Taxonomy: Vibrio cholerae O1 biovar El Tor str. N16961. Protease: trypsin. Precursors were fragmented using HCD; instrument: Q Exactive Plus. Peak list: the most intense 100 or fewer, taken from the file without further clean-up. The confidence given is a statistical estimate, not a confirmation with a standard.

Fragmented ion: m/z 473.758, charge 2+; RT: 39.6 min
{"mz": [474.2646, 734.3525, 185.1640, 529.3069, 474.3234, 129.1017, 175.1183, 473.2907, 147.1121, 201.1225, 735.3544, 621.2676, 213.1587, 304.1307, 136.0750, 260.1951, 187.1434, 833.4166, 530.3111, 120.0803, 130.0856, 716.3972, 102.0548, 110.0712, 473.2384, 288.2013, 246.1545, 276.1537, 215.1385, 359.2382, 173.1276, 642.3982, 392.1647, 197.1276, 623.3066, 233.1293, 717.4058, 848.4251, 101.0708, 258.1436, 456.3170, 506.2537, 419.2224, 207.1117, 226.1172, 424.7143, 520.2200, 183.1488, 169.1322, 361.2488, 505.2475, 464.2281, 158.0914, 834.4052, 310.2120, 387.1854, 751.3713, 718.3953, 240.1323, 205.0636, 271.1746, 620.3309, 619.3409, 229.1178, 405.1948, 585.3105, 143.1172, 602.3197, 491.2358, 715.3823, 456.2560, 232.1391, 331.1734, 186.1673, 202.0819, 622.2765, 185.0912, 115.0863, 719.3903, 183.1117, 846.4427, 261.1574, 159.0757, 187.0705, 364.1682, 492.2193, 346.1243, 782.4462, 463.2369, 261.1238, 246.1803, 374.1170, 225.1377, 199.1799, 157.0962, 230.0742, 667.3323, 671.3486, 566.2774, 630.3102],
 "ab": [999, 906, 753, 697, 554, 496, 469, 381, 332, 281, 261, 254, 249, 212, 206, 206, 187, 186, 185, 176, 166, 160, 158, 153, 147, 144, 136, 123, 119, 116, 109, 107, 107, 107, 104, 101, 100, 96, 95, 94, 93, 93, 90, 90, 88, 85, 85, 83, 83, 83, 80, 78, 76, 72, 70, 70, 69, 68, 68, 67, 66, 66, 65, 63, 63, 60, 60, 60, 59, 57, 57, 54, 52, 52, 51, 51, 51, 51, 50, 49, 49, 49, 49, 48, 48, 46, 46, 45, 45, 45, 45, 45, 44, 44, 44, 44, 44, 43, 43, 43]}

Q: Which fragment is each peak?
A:
147.1121 y1 +K
276.1537 y2 +E
405.1948 y3 +E
520.2200 y4 +D
621.2676 y5 +T
734.3525 y6 +L
833.4166 y7 +V
213.1587 b2 +LV
671.3486 b6
129.1017 y1-H2O
130.0856 y1-NH3
258.1436 y2-H2O
387.1854 y3-H2O
185.1640 a2
346.1243 TDE internal
374.1170 DEE internal
102.0548 imm. E
186.1673 a2 isotope
622.2765 y5 isotope
735.3544 y6 isotope

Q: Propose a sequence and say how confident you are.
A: LVLTDEEK [99%]

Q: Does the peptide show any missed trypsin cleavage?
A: Missed cleavages: none.

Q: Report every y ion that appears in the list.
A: y1, y2, y3, y4, y5, y6 and y7.

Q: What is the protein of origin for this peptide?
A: Cyclic GMP-AMP synthase (dncV, Q9KVG7), residues 22 to 29.